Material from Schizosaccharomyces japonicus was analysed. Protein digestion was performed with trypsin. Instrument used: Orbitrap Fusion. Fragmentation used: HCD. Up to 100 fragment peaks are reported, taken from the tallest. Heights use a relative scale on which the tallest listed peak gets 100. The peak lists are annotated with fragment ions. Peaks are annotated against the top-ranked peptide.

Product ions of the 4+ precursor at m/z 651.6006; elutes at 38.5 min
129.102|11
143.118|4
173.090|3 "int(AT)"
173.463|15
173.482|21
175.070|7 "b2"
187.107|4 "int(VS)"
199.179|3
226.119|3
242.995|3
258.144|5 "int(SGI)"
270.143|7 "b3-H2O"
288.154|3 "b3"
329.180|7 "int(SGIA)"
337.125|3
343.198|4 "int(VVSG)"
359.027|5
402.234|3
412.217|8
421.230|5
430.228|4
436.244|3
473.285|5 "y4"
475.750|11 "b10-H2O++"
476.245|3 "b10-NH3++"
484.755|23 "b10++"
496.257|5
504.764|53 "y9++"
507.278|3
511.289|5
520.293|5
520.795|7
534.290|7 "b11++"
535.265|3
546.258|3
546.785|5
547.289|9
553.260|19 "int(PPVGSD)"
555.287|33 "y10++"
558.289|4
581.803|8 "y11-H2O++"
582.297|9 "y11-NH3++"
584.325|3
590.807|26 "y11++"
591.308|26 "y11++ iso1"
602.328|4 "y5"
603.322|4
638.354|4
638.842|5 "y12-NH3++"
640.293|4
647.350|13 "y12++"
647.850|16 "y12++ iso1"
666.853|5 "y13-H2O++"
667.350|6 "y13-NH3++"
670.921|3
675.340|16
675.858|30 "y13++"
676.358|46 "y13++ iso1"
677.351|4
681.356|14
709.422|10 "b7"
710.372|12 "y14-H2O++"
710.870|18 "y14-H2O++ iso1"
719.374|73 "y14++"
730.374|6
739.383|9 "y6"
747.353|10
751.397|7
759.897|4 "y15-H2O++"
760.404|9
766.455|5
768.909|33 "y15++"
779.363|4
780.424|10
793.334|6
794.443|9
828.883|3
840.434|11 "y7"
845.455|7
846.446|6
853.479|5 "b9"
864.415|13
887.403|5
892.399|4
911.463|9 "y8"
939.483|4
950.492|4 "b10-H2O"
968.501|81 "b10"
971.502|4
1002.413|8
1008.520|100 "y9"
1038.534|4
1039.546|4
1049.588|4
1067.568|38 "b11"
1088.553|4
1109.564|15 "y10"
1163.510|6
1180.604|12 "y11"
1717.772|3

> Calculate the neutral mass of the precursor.
Subtract 1.00728 from the m/z and multiply the result by 4: 2602.373 Da.

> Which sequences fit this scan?
1. SSIKPPVGSDVVSGIATPATHEAINR (99%)

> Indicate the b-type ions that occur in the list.
b2, b3, b7, b9, b10 and b11.

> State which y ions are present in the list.
y4, y5, y6, y7, y8, y9, y10, y11, y12, y13, y14 and y15.

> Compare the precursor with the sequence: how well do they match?
Using the theoretical m/z of 651.6001, one obtains an error of +0.7 ppm.

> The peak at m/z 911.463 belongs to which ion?
Identity of m/z 911.463: y8 - the last 8 residues (ATHEAINR), charge 1+.